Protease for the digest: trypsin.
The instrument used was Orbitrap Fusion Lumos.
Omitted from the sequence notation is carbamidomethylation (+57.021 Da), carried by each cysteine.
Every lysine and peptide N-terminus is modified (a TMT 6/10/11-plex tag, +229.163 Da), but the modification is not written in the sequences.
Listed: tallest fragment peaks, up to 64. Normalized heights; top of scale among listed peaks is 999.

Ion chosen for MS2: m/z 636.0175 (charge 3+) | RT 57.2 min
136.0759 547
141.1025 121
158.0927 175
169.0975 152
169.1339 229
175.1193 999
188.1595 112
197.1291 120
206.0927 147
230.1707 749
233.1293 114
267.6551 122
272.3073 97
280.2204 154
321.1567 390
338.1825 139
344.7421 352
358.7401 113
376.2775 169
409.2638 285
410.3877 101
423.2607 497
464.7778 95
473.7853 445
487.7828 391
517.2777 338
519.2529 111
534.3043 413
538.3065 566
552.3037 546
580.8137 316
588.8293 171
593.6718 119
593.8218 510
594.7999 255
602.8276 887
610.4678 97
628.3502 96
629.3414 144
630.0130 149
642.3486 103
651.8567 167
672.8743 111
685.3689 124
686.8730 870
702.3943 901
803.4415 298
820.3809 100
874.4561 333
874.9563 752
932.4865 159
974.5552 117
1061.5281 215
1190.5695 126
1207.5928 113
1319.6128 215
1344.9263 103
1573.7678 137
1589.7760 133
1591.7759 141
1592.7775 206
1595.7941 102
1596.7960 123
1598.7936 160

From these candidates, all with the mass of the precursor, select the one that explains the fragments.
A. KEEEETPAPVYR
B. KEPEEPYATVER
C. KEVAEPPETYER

Chosen: A (KEEEETPAPVYR). The b and y ions that match come to 17 for A, 4 for B and 4 for C.

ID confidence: confident
Annotated peaks: 175.1193 = y1+, 338.1825 = y2+, 534.3043 = y4+, 267.6551 = y4++, 702.3943 = y6+, 803.4415 = y7+, 932.4865 = y8+, 1061.5281 = y9+, 1190.5695 = y10+, 1319.6128 = y11+, 358.7401 = b2++, 423.2607 = b3++, 974.5552 = b4+, 487.7828 = b4++, 552.3037 = b5++, 602.8276 = b6++, 686.8730 = b8++, 158.0927 = y1-NH3+, 321.1567 = y2-NH3+, 517.2777 = y4-NH3+, 685.3689 = y6-NH3+, 593.8218 = b6-H2O++, 642.3486 = b7-H2O++, 630.0130 = precursor-H2O+++, 141.1025 = int(PA-CO), 169.0975 = int(PA), 169.1339 = int(PV-CO), 197.1291 = int(PV), 136.0759 = imm(Y), 230.1707 = intact tag